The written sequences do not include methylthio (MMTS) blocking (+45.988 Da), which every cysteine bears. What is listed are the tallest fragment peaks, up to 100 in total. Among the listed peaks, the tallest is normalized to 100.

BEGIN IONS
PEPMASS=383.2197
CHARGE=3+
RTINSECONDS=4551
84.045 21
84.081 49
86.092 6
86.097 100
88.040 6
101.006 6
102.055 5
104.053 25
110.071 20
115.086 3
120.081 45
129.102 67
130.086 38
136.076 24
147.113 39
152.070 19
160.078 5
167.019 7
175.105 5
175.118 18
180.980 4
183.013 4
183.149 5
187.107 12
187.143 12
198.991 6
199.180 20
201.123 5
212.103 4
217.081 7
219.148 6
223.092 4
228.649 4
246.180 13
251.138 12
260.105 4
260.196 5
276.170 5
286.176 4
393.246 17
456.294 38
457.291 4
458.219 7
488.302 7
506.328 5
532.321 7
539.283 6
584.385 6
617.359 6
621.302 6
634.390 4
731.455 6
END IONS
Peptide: TTDVFKPLAR
Match confidence: good
PTMs: none
Elemental formula: C52H86N14O15
Calculated mass: 1146.6397 Da
Error: -2.1 ppm
Share of listed intensity explained: 36%
Cleavages seen: 4 of 9
Species: Saccharomyces cerevisiae
Measured neutral mass: 1146.637 Da
Order taken from the database: T1-V4, P7-A9
Peaks accounted for:
84.081 imm. K-NH3
86.097 imm. L/I
88.040 imm. D
120.081 imm. F
175.105 a(2)+
175.118 y(1)+
228.649 y(4)++
456.294 y(4)+
584.385 y(5)+
731.455 y(6)+

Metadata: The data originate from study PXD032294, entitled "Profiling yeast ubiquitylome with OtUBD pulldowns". The sample comes from Saccharomyces cerevisiae. The sample: material: whole cell lysate, affinity pulldown eluate; medium: YPD; time: mid-exponential phase. Digestion enzyme: trypsin. Spectra were acquired on Q Exactive.